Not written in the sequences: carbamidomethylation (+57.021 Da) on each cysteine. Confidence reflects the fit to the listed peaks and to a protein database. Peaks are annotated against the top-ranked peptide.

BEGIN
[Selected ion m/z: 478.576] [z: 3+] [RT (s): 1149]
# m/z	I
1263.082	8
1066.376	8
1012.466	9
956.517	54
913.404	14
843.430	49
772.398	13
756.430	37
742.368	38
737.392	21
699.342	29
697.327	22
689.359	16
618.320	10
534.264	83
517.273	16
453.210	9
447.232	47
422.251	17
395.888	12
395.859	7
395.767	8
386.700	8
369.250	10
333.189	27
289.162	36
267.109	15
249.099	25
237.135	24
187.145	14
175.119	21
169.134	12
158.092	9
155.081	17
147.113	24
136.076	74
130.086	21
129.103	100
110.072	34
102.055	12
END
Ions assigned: 110.072 (imm. H), 136.076 (imm. Y), 158.092 (y1-NH3+), 175.119 (y1+), 333.189 (y3+), 422.251 (b4+), 447.232 (y4+), 453.210 (internal HVTD), 534.264 (y5+), 697.327 (y6+), 737.392 (b7+), 913.404 (y8+), 1012.466 (y9+)
First choice: GKVHVTDYSNASR
Conf.: 99%
Modified residues: none | Calculated mass: 1432.7059 Da | Intensity explained: 38% | Bond coverage: 7 of 12 | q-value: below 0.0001 | Neutral mass: 1432.706 Da | Stretches of unproven order: G1-H4, T6-D7, A11-S12

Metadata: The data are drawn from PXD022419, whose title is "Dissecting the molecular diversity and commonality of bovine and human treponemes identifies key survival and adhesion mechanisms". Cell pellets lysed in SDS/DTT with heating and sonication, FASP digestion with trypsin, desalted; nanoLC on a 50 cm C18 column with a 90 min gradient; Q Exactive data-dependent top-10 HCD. The sample: organism: Treponema phagedenis; material: cell pellet. The digest was prepared with trypsin. Acquisition instrument: Q Exactive.